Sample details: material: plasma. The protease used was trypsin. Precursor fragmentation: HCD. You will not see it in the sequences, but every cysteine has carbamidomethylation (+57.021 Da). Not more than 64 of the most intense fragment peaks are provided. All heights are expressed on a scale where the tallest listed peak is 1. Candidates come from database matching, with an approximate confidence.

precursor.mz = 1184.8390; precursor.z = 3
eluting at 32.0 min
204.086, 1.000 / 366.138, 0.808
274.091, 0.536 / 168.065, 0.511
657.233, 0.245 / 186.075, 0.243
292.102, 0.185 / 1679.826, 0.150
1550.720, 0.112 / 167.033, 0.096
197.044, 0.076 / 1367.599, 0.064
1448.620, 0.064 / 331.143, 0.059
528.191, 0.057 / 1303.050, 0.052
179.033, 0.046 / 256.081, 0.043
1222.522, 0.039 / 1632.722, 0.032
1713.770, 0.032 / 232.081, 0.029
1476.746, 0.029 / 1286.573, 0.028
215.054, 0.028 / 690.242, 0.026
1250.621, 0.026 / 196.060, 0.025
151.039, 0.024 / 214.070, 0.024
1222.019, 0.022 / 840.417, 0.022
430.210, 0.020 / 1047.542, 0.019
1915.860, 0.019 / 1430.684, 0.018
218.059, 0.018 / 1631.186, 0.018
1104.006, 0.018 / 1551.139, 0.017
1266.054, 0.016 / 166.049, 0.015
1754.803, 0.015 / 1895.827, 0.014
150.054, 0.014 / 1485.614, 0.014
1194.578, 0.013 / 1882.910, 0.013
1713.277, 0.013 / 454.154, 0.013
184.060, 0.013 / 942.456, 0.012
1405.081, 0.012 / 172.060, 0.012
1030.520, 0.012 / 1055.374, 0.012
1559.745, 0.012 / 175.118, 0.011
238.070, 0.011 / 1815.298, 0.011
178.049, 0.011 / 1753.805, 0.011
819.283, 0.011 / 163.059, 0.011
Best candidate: CGLVPVLAENYN[Glycan:HexNAc4Hex6NeuAc1]K
Estimated probability: 90%
Calculated mass: 3551.4741 Da | Explained intensity: 76% | Bonds covered: 3 of 12 | Measured neutral mass: 3551.495 Da
Peak annotations: 1047.54 = y9, 218.06 = b2 +CG, 331.14 = b3 +L, 430.21 = b4 +V, 1030.52 = y9-NH3, 168.07 = HexNAc-2H2O oxonium, 186.08 = HexNAc-H2O oxonium, 204.09 = HexNAc oxonium, 274.09 = NeuAc-H2O oxonium, 292.10 = NeuAc oxonium, 366.14 = HexHexNAc oxonium, 528.19 = Hex2HexNAc oxonium, 657.23 = HexHexNAcNeuAc oxonium, 840.42 = Y1²⁺, 1104.01 = Y4²⁺, 1476.75 = Y0, 1679.83 = Y1, 1882.91 = Y2